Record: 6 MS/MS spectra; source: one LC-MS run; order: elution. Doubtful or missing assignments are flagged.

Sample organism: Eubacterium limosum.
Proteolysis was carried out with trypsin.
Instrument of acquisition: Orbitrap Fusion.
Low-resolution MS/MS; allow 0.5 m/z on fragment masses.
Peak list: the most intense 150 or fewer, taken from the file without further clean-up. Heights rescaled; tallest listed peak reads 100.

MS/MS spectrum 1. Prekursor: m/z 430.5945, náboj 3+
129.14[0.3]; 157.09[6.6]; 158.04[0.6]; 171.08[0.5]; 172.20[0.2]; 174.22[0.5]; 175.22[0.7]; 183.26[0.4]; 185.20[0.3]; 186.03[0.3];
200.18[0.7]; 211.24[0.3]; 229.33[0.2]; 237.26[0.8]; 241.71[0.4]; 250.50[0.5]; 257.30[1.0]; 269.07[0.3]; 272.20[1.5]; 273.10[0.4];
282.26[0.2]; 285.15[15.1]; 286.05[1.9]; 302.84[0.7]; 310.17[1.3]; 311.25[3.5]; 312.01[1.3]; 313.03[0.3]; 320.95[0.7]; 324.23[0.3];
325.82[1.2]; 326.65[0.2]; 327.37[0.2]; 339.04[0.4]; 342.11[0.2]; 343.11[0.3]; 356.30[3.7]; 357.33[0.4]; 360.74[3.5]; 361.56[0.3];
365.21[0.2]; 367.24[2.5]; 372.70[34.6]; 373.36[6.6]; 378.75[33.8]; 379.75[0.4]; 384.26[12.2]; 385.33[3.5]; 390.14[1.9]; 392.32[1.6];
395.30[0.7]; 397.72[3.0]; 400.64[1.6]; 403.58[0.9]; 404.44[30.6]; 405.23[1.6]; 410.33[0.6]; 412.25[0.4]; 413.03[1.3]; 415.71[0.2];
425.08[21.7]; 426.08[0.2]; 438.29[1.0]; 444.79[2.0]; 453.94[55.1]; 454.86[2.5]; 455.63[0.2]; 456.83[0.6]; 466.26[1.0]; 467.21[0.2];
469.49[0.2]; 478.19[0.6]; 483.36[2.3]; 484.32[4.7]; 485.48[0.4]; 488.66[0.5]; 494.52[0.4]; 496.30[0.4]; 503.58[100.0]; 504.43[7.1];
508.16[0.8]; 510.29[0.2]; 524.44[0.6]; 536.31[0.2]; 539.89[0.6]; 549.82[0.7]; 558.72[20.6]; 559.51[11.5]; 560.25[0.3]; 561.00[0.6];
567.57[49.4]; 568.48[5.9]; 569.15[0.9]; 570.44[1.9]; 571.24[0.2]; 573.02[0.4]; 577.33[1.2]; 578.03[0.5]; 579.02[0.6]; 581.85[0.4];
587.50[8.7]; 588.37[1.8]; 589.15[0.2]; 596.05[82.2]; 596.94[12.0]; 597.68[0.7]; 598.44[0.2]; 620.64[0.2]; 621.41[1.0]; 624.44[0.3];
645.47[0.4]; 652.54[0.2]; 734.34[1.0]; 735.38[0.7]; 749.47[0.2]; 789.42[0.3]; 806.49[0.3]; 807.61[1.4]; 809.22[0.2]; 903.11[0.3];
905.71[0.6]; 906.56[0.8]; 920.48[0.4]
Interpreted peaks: y(9)++ at 503.58; y(11)++ at 596.05; y(8)++ at 453.94; y(10)++ at 567.57; y(10)+++ at 378.75; y(7)++ at 404.44; b(3) at 285.15; b(4) at 384.26; y(11)-NH3++ at 587.50; y(4) at 484.32; a(4) at 356.30; y(5)++ at 311.25; y(6)++ at 360.74; y(11)+++ at 397.72; b(5) at 483.36; y(4) isotope at 485.48
Proposed peptide: VGQVVSVHVIPR (confidence 99%)
Mass error: +0.1 ppm; Intensity explained: 68%; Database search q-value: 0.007; Measured neutral mass: 1288.762 Da

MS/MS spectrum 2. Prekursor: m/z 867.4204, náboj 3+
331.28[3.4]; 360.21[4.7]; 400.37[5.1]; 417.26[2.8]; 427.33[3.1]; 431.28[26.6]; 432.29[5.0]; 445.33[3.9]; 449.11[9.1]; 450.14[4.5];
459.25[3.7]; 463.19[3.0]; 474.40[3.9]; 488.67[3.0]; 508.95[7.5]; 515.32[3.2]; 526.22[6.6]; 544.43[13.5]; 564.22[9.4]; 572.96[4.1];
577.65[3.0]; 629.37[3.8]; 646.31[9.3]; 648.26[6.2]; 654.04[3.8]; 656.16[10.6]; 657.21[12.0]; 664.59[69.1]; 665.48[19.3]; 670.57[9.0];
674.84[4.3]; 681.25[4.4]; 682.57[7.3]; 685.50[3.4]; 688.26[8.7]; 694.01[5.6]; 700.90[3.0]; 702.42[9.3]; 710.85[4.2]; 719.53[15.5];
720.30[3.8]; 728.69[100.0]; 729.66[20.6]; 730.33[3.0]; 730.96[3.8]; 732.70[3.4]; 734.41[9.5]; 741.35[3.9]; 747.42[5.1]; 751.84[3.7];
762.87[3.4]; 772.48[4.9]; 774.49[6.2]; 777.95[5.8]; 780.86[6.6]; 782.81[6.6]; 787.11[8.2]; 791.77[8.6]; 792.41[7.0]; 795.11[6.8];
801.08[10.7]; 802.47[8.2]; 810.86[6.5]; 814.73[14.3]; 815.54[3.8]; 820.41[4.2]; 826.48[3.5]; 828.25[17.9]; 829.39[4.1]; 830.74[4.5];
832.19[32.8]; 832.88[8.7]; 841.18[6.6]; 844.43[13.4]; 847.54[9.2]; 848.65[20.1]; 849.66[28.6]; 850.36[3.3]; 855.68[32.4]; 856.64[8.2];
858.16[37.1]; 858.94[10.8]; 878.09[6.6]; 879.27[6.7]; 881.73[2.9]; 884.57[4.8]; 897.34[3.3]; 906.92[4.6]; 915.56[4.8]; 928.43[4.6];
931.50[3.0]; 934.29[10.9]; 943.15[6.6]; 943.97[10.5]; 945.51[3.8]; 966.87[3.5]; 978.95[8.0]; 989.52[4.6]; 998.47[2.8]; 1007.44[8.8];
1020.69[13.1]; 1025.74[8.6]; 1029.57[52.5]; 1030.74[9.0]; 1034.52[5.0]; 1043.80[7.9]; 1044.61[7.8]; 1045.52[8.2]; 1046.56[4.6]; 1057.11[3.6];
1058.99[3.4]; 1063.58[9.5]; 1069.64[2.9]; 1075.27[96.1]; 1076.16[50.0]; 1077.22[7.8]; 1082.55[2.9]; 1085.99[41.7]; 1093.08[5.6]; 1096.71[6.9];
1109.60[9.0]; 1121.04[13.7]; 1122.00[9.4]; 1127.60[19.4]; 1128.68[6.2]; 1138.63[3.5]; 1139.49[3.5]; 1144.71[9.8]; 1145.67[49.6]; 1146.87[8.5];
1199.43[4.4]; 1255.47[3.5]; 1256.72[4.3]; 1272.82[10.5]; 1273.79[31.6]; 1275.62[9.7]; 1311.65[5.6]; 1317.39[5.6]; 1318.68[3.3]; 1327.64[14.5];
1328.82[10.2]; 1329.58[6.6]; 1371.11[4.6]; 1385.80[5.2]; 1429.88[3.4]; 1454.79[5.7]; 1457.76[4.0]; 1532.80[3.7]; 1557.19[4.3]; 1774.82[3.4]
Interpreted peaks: y(14)++ at 728.69; y(13)++ at 664.59; b(11) at 1145.67; y(21)++ or b(21)++ at 1085.99; b(12) at 1273.79; y(4) at 431.28; b(11)-H2O at 1127.60; y(16)++ or y(8) at 828.25; y(14)-H2O++ at 719.53; y(13) at 1327.64; b(22)++ at 1121.04; y(5) at 544.43; b(8) at 844.43; y(6) at 657.21; y(13) isotope at 1328.82; b(11)-H2O isotope at 1128.68; y(15)++ at 777.95; y(4) isotope at 432.29; y(3) at 360.21; b(9) at 945.51
Proposed peptide: EGNEITAQ(+0.98)TTVQPGETDGNLIAANR (confidence 80%); EGN(+0.98)EITAQTTVQPGETDGNLIAANR (confidence 10%)
The site of the modification is ambiguous.
Measured neutral mass: 2599.239 Da

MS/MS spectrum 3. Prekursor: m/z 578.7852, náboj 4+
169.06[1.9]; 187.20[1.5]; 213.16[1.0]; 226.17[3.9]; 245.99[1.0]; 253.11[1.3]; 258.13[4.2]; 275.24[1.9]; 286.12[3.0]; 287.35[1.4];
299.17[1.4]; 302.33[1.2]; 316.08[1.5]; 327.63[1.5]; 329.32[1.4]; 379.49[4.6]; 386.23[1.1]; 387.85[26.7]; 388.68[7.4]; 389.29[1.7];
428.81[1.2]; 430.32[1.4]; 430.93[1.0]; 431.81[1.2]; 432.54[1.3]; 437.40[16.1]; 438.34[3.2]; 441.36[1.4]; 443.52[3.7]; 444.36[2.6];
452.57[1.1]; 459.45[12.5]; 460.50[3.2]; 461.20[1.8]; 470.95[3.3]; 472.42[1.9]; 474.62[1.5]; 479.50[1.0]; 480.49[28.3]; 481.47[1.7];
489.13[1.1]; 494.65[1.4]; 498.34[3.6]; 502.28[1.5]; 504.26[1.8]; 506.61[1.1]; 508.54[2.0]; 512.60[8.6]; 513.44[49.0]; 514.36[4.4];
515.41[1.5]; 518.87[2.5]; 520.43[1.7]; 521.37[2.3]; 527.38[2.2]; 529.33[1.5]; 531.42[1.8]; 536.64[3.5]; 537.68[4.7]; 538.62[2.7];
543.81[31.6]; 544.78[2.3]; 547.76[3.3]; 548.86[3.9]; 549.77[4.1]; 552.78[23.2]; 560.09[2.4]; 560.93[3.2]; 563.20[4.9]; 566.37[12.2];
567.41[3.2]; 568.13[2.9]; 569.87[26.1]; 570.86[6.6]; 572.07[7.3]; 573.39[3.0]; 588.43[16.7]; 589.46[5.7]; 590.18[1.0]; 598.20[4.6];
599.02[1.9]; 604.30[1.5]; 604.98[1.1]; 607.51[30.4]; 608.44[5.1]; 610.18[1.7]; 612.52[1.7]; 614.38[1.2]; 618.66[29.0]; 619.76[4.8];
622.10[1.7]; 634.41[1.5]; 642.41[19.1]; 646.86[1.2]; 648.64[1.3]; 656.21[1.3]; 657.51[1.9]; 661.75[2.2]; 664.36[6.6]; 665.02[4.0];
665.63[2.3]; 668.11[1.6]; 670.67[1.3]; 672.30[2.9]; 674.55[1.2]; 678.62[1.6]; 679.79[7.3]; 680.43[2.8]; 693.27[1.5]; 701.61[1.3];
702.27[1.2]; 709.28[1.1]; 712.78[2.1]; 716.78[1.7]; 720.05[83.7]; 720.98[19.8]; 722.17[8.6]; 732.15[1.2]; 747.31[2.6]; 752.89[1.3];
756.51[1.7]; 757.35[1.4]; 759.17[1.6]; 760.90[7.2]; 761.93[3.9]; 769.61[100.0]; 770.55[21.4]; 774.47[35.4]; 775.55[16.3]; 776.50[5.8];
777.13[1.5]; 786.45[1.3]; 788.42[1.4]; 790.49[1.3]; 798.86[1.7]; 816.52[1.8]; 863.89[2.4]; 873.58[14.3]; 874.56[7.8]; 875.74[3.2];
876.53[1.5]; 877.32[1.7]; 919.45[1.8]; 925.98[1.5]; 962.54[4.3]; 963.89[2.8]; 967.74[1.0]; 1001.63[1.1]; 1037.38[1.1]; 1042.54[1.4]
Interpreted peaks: b(13)++ at 769.61; b(12)++ at 720.05; b(13)+++ at 513.44; y(6) at 774.47; b(10)++ at 607.51; b(15)+++ at 618.66; b(12)+++ at 480.49; y(6)++ at 387.85; b(16)+++ at 642.41; y(5) at 588.43; y(6) isotope at 775.55; y(7)++ at 437.40; y(7) at 873.58; y(4) at 459.45; y(14)+++ at 566.37; y(7) isotope at 874.56; y(5) isotope at 589.46; b(16)++ at 962.54; y(4) isotope at 460.50; b(6) at 747.31
Proposed peptide: TDRENMHDITPQVWEAIQK at M+1 (confidence 99%)
Intensity explained: 54%; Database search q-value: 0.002; Measured neutral mass: 2311.112 Da (M+1 peak)

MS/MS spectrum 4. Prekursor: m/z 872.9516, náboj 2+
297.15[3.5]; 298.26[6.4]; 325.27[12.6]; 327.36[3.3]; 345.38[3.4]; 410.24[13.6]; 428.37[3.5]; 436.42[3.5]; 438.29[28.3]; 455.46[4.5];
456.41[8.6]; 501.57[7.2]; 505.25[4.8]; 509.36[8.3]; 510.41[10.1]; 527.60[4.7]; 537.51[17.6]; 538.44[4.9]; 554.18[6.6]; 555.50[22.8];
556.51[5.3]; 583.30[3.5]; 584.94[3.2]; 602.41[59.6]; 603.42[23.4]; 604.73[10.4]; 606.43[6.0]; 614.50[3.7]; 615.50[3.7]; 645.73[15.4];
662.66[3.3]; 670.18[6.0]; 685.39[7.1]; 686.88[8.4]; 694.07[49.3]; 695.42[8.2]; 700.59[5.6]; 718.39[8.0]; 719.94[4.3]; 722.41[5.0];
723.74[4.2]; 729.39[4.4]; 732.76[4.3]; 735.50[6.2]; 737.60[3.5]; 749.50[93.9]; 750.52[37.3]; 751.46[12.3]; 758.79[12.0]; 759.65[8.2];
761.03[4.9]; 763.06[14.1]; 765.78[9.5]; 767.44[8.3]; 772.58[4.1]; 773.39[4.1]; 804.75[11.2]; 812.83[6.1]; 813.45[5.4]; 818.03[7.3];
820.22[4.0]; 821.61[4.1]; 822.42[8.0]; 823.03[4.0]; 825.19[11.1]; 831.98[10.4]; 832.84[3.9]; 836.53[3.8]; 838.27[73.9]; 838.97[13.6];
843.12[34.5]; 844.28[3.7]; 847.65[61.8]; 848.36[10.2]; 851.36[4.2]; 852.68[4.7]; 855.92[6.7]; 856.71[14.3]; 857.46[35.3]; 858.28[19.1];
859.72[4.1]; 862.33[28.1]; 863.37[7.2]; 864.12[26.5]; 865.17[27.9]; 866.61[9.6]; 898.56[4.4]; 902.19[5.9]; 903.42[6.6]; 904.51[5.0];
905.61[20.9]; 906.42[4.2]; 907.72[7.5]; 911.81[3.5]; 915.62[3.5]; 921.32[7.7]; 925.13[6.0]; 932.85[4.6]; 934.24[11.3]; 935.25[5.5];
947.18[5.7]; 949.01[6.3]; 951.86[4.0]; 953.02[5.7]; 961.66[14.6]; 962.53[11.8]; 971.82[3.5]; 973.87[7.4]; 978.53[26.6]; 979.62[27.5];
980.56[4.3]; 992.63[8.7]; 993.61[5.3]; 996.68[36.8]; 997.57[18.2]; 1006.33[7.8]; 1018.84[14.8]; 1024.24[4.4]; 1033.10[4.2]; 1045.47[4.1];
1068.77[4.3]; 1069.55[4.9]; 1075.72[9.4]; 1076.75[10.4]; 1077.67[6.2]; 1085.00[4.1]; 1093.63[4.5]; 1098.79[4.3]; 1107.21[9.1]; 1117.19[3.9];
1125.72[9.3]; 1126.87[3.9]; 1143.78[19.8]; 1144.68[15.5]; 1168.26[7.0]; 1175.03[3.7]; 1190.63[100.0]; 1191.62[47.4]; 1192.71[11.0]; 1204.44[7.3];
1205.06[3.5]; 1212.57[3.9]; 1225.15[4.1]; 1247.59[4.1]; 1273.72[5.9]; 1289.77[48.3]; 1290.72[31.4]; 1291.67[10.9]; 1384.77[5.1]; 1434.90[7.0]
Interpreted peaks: y(10) at 1190.63; y(6) at 749.50; y(5) at 602.41; y(11) at 1289.77; y(10) isotope at 1191.62; y(6) isotope at 750.52; b(10) at 996.68; y(11) isotope at 1290.72; b(5)-H2O at 438.29; b(10)-NH3 at 979.62; p-H2O++ at 864.12; y(5) isotope at 603.42; b(6) at 555.50; b(11) at 1143.78; b(10) isotope at 997.57; b(6)-H2O at 537.51; b(11) isotope at 1144.68; y(11)++ at 645.73; y(8) at 961.66; b(4)-H2O at 325.27; b(9)-NH3 at 866.61; y(9) at 1075.72; b(11)-H2O at 1125.72; b(5) at 456.41; b(8)-NH3 at 767.44; b(6) isotope at 556.51; b(10)-NH3 isotope at 980.56; b(11)-H2O isotope at 1126.87; a(5) at 428.37; y(3) at 345.38; y(3)-H2O at 327.36
Proposed peptide: EVGGLVN(+0.98)NVIFPC(+57.02)PTK (confidence 80%); EVGGLVNN(+0.98)VIFPC(+57.02)PTK (confidence 20%)
The site of the modification is ambiguous.
Measured neutral mass: 1743.889 Da

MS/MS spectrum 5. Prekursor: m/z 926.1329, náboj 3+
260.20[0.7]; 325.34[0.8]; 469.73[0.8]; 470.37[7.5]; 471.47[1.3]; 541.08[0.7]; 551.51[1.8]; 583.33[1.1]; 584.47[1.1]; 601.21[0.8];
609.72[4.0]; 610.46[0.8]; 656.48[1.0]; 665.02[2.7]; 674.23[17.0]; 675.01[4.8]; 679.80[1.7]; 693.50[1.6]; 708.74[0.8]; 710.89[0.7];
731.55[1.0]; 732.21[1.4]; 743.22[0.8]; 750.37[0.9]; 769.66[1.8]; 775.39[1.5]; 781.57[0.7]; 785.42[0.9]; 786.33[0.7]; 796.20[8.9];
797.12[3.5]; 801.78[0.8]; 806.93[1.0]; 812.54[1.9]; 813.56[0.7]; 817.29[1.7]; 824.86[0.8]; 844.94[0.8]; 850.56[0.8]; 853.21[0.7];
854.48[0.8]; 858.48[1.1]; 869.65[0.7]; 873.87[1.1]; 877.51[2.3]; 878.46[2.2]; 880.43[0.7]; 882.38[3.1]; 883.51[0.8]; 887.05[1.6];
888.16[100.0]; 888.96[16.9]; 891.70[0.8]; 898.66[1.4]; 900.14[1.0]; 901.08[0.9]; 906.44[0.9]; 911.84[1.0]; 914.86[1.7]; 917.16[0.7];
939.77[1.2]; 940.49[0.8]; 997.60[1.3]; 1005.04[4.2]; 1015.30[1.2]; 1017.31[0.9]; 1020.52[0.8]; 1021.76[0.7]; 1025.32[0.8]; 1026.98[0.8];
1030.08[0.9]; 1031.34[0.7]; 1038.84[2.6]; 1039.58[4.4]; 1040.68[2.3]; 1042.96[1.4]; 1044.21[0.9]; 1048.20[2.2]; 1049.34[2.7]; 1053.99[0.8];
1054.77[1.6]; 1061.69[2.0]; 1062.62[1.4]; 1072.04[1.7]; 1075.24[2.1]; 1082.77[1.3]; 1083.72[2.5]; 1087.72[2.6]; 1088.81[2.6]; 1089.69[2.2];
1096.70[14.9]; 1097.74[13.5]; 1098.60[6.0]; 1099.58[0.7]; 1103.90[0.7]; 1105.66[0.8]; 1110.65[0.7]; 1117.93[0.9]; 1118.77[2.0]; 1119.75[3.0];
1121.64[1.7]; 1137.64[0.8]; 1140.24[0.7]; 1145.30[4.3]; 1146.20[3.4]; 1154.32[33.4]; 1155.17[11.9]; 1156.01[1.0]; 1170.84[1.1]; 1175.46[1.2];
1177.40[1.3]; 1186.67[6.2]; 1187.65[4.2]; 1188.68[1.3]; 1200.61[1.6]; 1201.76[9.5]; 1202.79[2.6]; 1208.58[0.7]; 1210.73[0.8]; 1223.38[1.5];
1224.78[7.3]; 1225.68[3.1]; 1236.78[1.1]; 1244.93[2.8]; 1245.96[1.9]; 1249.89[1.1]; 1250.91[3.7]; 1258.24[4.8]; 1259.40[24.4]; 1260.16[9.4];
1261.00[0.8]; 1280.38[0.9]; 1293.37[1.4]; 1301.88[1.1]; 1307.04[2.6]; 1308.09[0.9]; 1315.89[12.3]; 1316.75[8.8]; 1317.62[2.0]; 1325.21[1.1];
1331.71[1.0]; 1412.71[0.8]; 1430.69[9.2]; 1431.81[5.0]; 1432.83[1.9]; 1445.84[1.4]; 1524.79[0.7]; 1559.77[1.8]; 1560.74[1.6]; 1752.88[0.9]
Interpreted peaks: y(23)+++ or y(15)-H2O++ at 888.16; b(20)++ at 1154.32; b(22)++ at 1259.40; y(11)++ at 674.23; b(23)++ at 1315.89; b(13) at 1430.69; y(13)++ at 796.20; y(4) at 470.37; y(21)++ at 1224.78; b(11) at 1186.67; b(13) isotope at 1431.81; b(20)-H2O++ at 1145.30; b(11) isotope at 1187.65; y(10)++ at 609.72; b(18)++ at 1048.20; y(9) at 1061.69; y(9) isotope at 1062.62; y(4) isotope at 471.47
Proposed peptide: N(+0.98)GRPMINSISDEDERYESVLPLIK (confidence 70%); NGRPMIN(+0.98)SISDEDERYESVLPLIK (confidence 10%)
The site of the modification is ambiguous.
Measured neutral mass: 2775.377 Da

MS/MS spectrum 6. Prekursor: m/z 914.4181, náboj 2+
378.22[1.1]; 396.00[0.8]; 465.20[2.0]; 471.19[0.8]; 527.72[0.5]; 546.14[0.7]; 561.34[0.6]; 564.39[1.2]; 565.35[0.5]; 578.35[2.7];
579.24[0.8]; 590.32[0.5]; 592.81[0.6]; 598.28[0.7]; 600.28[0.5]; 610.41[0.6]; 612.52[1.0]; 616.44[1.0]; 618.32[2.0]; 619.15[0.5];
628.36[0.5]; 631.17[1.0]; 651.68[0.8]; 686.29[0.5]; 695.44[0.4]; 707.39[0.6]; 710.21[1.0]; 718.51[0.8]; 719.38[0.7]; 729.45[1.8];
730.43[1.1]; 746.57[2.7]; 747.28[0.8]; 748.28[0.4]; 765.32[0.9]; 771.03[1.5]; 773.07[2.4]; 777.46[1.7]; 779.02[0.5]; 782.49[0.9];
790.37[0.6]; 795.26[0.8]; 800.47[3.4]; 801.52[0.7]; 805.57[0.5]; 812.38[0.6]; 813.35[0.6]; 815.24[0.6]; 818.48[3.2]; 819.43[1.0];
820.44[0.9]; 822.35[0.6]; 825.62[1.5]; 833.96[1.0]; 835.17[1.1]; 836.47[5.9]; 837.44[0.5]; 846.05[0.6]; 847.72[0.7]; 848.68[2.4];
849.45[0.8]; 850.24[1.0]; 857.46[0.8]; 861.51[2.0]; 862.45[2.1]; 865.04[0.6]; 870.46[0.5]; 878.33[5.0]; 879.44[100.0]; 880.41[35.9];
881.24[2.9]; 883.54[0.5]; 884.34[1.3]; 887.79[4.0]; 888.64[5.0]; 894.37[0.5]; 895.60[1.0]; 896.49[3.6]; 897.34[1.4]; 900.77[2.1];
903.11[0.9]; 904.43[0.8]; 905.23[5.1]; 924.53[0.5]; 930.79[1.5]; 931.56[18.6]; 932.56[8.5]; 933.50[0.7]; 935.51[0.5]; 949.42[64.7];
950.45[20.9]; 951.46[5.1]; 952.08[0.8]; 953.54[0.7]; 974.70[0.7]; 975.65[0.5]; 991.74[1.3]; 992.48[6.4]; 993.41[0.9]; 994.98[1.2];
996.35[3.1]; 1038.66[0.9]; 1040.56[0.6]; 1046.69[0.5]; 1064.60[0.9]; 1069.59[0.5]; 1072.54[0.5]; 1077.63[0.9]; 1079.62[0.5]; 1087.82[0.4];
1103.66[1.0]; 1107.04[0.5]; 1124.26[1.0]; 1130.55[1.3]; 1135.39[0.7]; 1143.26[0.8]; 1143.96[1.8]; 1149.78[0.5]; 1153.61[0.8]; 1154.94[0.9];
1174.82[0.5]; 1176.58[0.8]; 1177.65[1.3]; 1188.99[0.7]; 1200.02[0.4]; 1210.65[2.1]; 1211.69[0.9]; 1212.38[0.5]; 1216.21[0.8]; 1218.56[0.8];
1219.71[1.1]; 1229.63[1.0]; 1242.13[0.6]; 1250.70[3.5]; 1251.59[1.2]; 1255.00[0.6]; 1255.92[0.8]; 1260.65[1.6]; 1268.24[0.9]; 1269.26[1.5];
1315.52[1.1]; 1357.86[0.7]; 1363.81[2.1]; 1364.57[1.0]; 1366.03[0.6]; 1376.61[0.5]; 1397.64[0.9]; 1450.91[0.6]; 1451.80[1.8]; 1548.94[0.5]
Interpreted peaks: y(8) at 879.44; b(10) at 949.42; y(8) isotope at 880.41; b(10) isotope at 950.45; b(10)-H2O at 931.56; b(10)-H2O isotope at 932.56; y(9) at 992.48; b(9) at 836.47; b(13) at 1250.70; b(9)-H2O at 818.48; y(5) at 578.35; b(14) at 1363.81; y(8)-NH3 at 862.45; y(11) at 1210.65; y(8)-H2O at 861.51; b(13) isotope at 1251.59; b(9)-H2O isotope at 819.43; y(9) isotope at 993.41; y(11) isotope at 1211.69; y(5) isotope at 579.24; b(9) isotope at 837.44
Proposed peptide: TTSAAGEFAIPGFLSN(+0.98)ED (confidence 85%)
Mass error: +0.3 ppm; Intensity explained: 66%; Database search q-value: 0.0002; Measured neutral mass: 1826.822 Da